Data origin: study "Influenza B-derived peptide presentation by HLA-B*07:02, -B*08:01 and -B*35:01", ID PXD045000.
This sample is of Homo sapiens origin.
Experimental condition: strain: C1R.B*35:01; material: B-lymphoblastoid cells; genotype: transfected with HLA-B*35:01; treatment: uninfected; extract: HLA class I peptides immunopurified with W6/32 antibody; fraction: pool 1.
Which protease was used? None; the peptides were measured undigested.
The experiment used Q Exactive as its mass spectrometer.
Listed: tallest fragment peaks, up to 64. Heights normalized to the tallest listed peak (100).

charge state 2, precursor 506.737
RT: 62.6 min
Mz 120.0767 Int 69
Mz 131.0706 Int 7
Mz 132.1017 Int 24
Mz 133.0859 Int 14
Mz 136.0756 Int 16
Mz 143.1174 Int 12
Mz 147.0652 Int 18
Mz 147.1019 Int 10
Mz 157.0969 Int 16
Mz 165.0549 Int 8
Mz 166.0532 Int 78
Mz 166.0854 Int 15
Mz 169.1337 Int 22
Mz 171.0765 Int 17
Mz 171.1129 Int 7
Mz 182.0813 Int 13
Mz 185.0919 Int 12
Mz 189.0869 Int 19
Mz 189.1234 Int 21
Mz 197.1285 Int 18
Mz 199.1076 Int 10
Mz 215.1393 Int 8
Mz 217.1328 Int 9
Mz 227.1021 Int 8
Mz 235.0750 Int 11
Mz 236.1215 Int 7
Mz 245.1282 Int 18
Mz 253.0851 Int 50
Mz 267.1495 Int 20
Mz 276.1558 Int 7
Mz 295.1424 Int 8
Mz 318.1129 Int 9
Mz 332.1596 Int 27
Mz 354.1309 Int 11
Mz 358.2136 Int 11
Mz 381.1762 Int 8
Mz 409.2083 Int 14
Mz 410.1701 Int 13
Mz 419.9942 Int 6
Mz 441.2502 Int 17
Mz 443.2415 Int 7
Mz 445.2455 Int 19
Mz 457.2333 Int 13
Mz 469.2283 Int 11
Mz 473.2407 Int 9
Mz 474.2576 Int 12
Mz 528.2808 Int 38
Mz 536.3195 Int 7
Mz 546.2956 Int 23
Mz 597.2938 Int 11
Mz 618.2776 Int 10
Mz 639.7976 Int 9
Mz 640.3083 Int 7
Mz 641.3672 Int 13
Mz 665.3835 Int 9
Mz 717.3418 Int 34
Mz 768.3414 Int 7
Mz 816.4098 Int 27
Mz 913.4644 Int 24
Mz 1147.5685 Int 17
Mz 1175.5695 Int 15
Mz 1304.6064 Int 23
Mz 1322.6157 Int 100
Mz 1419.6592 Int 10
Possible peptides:
- FFDEPTSGL, fairly confident
PTMs: none
Formula: C47H65N9O16
Backbone bonds with an ion: 6 of 8
Stretches of unproven order: P5-T6
Peak labels: y1 at 132.1017 | y2-H2O at 171.1129 | y2 at 189.1234 | a2 at 267.1495 | y3 at 276.1558 | b2 at 295.1424 | b3 at 410.1701 | y5 at 474.2576
Likely interfering peptide: SPFLTITSM[Oxidation], 2+, precursor 506.76. Ions: y1 at 166.0532 | b2 at 185.0919 | y2 at 253.0851 | b3 at 332.1596 | y3 at 354.1309 | b4 at 445.2455 | b5 at 546.2956